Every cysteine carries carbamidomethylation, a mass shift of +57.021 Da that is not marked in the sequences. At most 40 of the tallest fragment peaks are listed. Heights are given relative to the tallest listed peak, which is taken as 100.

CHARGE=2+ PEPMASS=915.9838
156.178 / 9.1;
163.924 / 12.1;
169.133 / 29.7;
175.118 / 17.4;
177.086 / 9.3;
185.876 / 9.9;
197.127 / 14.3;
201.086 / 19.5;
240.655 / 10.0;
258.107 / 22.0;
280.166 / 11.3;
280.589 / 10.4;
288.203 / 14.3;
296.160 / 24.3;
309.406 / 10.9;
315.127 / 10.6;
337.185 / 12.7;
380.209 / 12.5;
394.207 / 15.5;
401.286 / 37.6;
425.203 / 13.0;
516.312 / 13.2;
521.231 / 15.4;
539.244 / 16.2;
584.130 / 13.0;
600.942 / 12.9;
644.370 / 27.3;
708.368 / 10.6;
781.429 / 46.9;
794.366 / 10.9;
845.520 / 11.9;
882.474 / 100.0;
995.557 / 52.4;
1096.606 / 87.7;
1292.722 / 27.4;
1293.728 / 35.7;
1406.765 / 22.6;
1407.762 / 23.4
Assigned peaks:
  175.12 y1+ +R
  288.20 y2+ +I
  401.29 y3+ +I
  516.31 y4+ +D
  644.37 y5+ +Q
  781.43 y6+ +H
  882.47 y7+ +T
  995.56 y8+ +I
  1096.61 y9+ +T
  1292.72 y11+ +PV
  1406.77 y13+ +GG
  296.16 b3+ +[-17.0265]-QIA
  425.20 b4+ +E
  539.24 b6+ +GG
  521.23 b6-H2O+
  197.13 a2+
  201.09 internal-AE
  258.11 internal-AEG
  315.13 internal-AEGG
  1293.73 y11+ iso1
  1407.76 y13+ iso1
Matches:
#1 [-17.0265]-QIAEGGPVTITHQDIIR (99%)
Elemental formula: C80H131N23O26
Error: -5.7 ppm
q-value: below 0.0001
Organism: Flavobacterium johnsoniae
Observed mass: 1829.953 Da
Stretches of unproven order: Q1-A3, P7-V8

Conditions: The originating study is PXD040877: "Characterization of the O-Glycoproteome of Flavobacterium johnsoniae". The sample material stems from Flavobacterium johnsoniae UW101. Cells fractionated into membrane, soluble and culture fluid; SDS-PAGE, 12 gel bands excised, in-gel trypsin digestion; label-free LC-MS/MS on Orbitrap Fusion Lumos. Sample details: strain: UW101; material: soluble fraction; extract: SDS-PAGE gel bands, trypsin digest. Proteolysis: trypsin. The data come from Orbitrap Fusion Lumos.